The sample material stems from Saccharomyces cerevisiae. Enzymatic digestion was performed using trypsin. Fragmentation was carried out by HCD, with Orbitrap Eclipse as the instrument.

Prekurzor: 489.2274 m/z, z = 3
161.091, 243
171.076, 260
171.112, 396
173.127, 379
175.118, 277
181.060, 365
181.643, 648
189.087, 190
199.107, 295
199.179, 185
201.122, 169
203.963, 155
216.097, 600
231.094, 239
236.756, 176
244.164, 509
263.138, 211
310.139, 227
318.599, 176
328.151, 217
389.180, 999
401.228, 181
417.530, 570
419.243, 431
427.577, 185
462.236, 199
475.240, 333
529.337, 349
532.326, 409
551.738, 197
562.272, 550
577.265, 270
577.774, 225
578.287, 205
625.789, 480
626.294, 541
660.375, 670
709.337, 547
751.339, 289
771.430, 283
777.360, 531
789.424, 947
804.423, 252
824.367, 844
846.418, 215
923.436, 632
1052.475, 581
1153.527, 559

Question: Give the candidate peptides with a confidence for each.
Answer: SQPTEVDFSHYR
Conf.: firm

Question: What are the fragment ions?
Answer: 175.118 -> y1, 475.240 -> y3, 562.272 -> y4, 709.337 -> y5, 824.367 -> y6, 923.436 -> y7, 1052.475 -> y8, 1153.527 -> y9, 577.265 -> y9++, 625.789 -> y10++, 417.530 -> y10+++, 216.097 -> b2, 310.139 -> int. PTE-H2O, 328.151 -> int. PTE, 626.294 -> y10++ 13C